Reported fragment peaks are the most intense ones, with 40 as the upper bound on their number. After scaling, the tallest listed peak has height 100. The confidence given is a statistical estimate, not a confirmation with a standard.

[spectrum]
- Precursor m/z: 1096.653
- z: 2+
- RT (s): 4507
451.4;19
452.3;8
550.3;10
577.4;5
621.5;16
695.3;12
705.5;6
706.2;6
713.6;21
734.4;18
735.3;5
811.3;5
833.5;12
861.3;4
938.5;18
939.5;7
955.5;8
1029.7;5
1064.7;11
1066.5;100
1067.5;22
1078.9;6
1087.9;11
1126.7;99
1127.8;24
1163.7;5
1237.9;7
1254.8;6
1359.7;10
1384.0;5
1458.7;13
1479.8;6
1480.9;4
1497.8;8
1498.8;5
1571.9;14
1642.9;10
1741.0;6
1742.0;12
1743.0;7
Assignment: (tmtpro)-FSGVNEQPPVVLAVK(tmtpro), high, 99%
Modifications: a TMTpro tag on the N-terminus and a TMTpro tag on K15
Molecular formula: C89[13C]14H168N20[15N]4O27
Calculated monoisotopic mass: 2191.2862 Da
Intensity explained: 86%
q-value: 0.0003
Protein: Protein ELYS (AHCTF1, Q8WYP5)
Residues: 70-84
Precursor neutral mass: 2191.291 Da
Ion assignments: y1 at 451.4; y2 at 550.3; y3 at 621.5; y4 at 734.4; y5 at 833.5; y7 at 1029.7; y8 at 1126.7; y9 at 1254.8; y11 at 1497.8; y14 at 1741.0; b1 at 452.3; b4 at 695.3; b6 at 938.5; b7 at 1066.5; b8 at 1163.7; b10 at 1359.7; b11 at 1458.7; b12 at 1571.9; b13 at 1642.9; b14 at 1742.0; y9-NH3 at 1237.9; y11-H2O at 1479.8; precursor-H2O^2 at 1087.9; y4 13C at 735.3; b6 13C at 939.5; b7 13C at 1067.5; y8 13C at 1127.8; y11 13C at 1498.8; b14 13C at 1743.0

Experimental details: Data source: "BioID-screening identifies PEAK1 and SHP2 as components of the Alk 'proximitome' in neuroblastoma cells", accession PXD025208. Material from Homo sapiens was analysed. Experimental condition: strain: neuroblastoma cell line expressing inducible ALK-BirA*; material: cells; extract: streptavidin pull-down of biotinylated proteins. The proteins underwent trypsin digestion. MS instrument: Orbitrap Fusion Lumos | fragmentation: CID. MS2 resolution: low (0.5 m/z tolerance).